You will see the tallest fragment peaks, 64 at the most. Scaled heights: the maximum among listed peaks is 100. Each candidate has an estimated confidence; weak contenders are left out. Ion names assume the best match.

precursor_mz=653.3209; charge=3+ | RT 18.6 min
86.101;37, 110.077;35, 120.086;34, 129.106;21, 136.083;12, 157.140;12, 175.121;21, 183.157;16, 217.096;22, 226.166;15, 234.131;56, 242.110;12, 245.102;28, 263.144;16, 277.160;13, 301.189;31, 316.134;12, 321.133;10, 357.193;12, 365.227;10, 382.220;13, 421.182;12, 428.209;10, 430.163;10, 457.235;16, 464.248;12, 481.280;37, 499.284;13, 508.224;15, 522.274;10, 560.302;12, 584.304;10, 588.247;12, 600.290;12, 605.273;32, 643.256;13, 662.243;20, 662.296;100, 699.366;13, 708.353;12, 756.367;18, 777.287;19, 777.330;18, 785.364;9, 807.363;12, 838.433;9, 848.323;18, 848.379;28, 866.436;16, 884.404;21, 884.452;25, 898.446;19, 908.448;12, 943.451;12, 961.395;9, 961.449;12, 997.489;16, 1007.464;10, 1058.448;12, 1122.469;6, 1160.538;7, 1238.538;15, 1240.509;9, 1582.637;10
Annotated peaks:
175.121  y1+
421.182  y3+
508.224  y4+
605.273  y5+
662.296  y6+
777.330  y7+
848.379  y8+
961.449  y9+
499.284  b5+
699.366  b7+
756.367  b8+
884.452  b9+
588.247  y5-NH3+
943.451  y9-H2O+
382.220  b4-H2O+
481.280  b5-H2O+
866.436  b9-H2O+
129.106  a2+
316.134  PSM internal
Leading candidate: VGDKVEAGQIIADGPSMDR
Probability correct: 99%
Alternative assignments: none
Modifications: none | Error: -8.5 ppm | Intensity explained: 37% | Bond coverage: 12 of 18 | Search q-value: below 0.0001 | Taxon: Helicobacter pylori | Measured neutral mass: 1956.941 Da

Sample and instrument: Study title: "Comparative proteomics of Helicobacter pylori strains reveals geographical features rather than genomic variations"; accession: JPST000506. Sample conditions: organism: Helicobacter pylori. Proteins were digested with trypsin.